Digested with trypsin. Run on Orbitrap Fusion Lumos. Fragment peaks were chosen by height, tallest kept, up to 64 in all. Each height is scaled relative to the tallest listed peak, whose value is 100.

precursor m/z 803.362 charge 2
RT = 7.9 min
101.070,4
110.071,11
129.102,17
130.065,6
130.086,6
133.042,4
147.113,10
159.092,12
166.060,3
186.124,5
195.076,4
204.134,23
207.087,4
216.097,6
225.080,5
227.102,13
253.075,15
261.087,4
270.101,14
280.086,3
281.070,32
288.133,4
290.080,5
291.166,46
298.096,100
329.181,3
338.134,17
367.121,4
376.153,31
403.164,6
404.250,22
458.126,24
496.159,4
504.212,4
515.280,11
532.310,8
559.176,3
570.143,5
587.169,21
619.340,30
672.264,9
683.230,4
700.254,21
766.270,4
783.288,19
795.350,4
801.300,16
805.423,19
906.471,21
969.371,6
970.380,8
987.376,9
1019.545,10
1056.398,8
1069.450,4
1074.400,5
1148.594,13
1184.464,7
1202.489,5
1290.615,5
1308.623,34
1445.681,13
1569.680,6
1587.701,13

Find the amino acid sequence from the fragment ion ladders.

The precursor is at m/z 803.362, its charge is 2+, and its neutral mass is 1604.709 Da.

Beginning at water plus a proton (19.018), read the y ions from the C-terminus:
y1 147.113: +128.095 = K
y2 204.134: +57.021 = G
y3 291.166: +87.032 = S
y4 404.250: +113.084 = L/I
y5 532.310: +128.060 = Q
y6 619.340: +87.030 = S
y7 805.423: +186.083 = W
y8 906.471: +101.048 = T
y9 1019.545: +113.074 = L/I
y10 1148.594: +129.049 = E
y11 1308.623: +160.029 = C(+57.02)
y12 1445.681: +137.058 = H
Step from the last y ion to MH+: 160.04 = C(+57.02)

b ladder (N-terminus first), start = proton (1.007):
b2 298.096: +297.089 = possibly C(+57.02) + H
b3 458.126: +160.030 = C(+57.02)
b4 587.169: +129.043 = E
b5 700.254: +113.085 = L/I
b6 801.300: +101.046 = T
b7 987.376: +186.076 = W

The peptide in the match is C(+57.02)HC(+57.02)ELTWSQLSGK, at 1604.708 Da by calculation. Note that the steps do not separate L from I.

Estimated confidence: near certain
Fragment ions:
298.096,b2
291.166,y3
1308.623,y11
619.340,y6
458.126,b3
204.134,y2
404.250,y4
587.169,b4
700.254,b5
906.471,y8
805.423,y7
783.288,b6-H2O
129.102,y1-H2O
801.300,b6
270.101,a2
1445.681,y12
1148.594,y10
159.092,Imm-W
110.071,Imm-H
515.280,y5-NH3
147.113,y1
1019.545,y9
987.376,b7
532.310,y5
1056.398,b8-H2O
1184.464,b9-H2O
403.164,int C(+57.02)EL
969.371,b7-H2O
216.097,int SQ
130.086,y1-NH3
1290.615,y11-H2O
186.124,y2-H2O
290.080,int C(+57.02)E
101.070,Imm-Q
133.042,a1
288.133,int TW
504.212,int C(+57.02)ELT
280.086,b2-H2O
329.181,int SQL
559.176,a4